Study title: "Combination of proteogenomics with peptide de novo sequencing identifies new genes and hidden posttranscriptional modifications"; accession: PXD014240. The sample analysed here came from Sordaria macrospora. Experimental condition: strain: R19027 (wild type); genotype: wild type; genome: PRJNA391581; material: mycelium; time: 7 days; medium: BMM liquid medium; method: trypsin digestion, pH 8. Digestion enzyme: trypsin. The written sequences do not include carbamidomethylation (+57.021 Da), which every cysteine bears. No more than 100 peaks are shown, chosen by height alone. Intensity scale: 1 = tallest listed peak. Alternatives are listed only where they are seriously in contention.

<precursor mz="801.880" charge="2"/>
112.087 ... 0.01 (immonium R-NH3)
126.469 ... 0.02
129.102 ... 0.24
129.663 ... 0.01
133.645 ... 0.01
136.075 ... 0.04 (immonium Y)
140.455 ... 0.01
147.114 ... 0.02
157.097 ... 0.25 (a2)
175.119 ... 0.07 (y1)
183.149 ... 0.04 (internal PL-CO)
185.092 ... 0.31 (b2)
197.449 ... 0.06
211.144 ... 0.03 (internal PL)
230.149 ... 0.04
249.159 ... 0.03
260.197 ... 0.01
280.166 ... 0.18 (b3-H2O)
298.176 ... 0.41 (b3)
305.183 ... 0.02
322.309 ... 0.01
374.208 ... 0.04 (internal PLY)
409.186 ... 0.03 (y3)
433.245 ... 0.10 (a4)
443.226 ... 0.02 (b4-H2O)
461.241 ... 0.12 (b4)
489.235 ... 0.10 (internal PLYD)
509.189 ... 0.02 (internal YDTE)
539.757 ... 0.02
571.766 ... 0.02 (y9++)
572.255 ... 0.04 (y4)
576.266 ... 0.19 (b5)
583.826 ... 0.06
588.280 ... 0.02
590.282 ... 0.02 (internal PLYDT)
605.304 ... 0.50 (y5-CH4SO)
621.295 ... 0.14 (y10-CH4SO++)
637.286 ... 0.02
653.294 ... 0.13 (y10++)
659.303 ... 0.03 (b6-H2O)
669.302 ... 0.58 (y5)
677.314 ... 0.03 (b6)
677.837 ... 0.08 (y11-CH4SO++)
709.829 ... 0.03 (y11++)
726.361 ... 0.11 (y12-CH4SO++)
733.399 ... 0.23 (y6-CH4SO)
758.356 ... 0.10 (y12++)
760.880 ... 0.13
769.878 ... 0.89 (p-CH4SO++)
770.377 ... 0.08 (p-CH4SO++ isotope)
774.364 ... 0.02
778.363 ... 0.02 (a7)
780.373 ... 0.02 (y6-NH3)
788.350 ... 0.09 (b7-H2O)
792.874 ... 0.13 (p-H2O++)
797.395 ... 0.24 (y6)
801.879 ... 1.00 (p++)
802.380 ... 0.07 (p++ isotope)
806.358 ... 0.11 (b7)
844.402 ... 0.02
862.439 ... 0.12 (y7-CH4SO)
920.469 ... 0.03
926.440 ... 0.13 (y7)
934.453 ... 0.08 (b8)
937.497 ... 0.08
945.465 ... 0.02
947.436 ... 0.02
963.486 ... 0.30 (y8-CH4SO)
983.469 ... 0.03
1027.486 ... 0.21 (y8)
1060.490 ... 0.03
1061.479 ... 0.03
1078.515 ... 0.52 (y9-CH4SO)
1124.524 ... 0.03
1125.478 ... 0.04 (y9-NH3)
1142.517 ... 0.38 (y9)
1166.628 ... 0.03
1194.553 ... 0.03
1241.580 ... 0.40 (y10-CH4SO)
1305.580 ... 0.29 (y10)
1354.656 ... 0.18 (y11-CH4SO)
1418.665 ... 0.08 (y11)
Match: SPLYDTEKPYSM[Oxidation]R
Est. probability: 99%
Mods: oxidation on M12
Formula: C70H107N17O24S
Intensity explained: 90%
Bond coverage: 11 of 12
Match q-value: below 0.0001
From protein: GA4 desaturase (SMACR_08858, A0A8S8ZFC6)
Measured neutral mass: 1601.745 Da
Residues whose order the peaks leave open: S11-M12